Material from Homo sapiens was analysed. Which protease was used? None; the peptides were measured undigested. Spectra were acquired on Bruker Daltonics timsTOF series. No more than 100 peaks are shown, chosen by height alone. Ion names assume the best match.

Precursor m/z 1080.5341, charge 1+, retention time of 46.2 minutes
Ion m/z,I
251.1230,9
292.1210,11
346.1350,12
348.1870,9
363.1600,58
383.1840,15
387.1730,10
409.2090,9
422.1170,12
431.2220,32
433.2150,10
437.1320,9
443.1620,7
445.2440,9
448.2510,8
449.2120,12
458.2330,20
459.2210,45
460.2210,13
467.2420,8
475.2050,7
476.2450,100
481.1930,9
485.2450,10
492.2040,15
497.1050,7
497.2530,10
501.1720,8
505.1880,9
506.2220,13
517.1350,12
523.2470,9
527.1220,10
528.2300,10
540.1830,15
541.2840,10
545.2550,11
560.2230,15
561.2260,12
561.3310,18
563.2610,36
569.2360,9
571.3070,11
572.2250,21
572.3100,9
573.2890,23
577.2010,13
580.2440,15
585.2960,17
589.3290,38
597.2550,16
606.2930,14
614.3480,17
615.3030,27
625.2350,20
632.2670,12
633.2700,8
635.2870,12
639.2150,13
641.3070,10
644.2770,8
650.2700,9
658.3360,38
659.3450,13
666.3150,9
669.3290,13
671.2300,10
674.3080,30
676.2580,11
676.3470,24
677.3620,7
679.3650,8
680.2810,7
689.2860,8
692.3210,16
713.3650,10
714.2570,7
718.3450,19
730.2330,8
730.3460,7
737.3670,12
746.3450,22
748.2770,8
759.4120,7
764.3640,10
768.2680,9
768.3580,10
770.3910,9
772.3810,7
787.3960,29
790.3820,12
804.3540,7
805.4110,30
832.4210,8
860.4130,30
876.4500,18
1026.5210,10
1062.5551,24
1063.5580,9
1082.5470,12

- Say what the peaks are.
  292.1210 → b2
348.1870 → YAI internal
363.1600 → b3
448.2510 → a4
458.2330 → b4-18
459.2210 → b4-17
460.2210 → b4-17 iso1
476.2450 → b4
492.2040 → y4
561.3310 → a5
571.3070 → b5-18
589.3290 → b5
658.3360 → b6-18
659.3450 → b6-18 iso1
676.3470 → b6
677.3620 → b6 iso1
718.3450 → y6
787.3960 → b7-18
805.4110 → b7
876.4500 → b8
1062.5551 → precursor-18
1063.5580 → precursor-18 iso1

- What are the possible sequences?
  - QYAIISEAW: 0.99

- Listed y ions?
  y4 and y6.

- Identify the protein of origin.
  Lambda-crystallin homolog (CRYL1, Q9Y2S2), residues 199 to 207.